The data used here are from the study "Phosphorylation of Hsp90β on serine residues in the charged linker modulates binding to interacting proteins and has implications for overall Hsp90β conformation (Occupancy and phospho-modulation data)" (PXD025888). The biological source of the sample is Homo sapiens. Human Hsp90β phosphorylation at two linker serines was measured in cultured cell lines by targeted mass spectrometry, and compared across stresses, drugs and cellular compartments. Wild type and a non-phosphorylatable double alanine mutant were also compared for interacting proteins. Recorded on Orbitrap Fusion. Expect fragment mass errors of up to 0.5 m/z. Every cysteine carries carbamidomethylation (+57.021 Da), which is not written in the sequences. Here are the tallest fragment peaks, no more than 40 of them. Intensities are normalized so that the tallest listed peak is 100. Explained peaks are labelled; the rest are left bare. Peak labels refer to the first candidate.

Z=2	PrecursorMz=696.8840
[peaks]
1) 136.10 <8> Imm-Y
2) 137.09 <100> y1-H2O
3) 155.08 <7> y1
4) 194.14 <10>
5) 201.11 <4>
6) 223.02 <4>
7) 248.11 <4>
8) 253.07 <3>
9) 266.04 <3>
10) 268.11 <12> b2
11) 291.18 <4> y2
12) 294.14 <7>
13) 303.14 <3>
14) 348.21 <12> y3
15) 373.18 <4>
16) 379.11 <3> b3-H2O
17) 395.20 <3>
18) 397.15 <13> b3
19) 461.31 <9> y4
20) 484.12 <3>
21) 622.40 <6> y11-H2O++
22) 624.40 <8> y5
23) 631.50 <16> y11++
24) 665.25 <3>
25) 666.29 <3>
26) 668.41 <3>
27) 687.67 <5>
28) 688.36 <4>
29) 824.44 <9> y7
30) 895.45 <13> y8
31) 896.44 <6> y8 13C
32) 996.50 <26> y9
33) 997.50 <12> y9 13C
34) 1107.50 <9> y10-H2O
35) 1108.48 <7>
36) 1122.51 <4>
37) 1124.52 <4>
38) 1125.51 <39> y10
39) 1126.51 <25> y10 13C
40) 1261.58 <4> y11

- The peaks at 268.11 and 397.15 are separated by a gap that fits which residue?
  With a residue mass of 129.04, glutamate (E) matches the gap of 129.04.

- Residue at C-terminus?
  K = lysine.

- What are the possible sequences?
  MK(+8.01)ETAEAYLGK(+8.01)K(+8.01)
Chance of being right: 99%

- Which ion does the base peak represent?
  m/z 137.09 is labelled y1-H2O, which refers to the last residue (K), charge 1+ after loss of water.

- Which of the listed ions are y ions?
  y1, y2, y3, y4, y5, y7, y8, y9, y10 and y11.